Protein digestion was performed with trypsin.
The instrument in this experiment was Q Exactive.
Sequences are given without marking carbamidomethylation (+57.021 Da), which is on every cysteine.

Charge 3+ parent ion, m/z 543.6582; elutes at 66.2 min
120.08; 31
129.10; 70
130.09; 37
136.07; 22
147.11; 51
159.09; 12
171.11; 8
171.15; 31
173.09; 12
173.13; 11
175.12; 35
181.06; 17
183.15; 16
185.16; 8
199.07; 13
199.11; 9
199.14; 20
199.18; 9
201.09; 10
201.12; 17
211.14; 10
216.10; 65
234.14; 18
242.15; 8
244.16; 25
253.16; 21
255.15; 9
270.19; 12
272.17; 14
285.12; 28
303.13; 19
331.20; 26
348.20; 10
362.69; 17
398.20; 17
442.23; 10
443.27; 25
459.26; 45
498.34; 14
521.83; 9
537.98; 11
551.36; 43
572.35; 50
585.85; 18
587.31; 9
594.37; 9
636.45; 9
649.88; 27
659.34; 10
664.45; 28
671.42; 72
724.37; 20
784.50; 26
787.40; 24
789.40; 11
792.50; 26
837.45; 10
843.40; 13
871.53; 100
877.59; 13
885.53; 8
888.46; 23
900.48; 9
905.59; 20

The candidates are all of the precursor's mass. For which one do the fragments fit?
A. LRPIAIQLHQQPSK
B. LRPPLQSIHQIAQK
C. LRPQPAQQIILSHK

A: LRPIAIQLHQQPSK. The matched b and y ions number 15 for A, 2 for B and 2 for C.

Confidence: 99%
Interpreted peaks:
147.11  y1
234.14  y2
331.20  y3
587.31  y5
724.37  y6
362.69  y6(2+)
837.45  y7
270.19  b2
551.36  b5
664.45  b6
792.50  b7
905.59  b8
521.83  b9(2+)
585.85  b10(2+)
649.88  b11(2+)
129.10  y1-H2O
130.09  y1-NH3
442.23  y4-NH3
253.16  b2-NH3
175.12  b3-H2O(2+)
636.45  a6
877.59  a8
537.98  p-NH3(3+)